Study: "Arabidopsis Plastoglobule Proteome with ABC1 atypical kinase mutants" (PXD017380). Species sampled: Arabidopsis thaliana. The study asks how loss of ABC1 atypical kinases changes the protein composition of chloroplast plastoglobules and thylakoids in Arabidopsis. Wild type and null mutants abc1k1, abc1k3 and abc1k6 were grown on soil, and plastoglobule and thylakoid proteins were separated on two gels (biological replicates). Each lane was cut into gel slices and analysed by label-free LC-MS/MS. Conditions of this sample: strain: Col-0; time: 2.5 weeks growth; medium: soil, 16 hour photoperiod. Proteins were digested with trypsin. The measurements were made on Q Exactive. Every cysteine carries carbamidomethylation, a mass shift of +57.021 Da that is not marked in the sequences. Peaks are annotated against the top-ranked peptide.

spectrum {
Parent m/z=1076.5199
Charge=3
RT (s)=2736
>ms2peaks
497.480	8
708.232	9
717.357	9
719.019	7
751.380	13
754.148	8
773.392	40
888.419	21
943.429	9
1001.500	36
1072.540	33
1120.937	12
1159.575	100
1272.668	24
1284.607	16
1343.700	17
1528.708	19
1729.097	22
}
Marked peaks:
1159.575	y11
773.392	y7
1001.500	y9
1072.540	y10
1272.668	y12
888.419	y8
1343.700	y13
1284.607	b12
751.380	b7
Suggested sequence: SRGFGFVTMSDVDELNEAISALDGQNLEGR (good, 90%)
Theoretical neutral mass: 3226.5201 Da; Precursor error: +5.5 ppm; Intensity explained: 74%; Order not shown by the fragments: S1-V7, T8-V12, D13-E17, G24-R30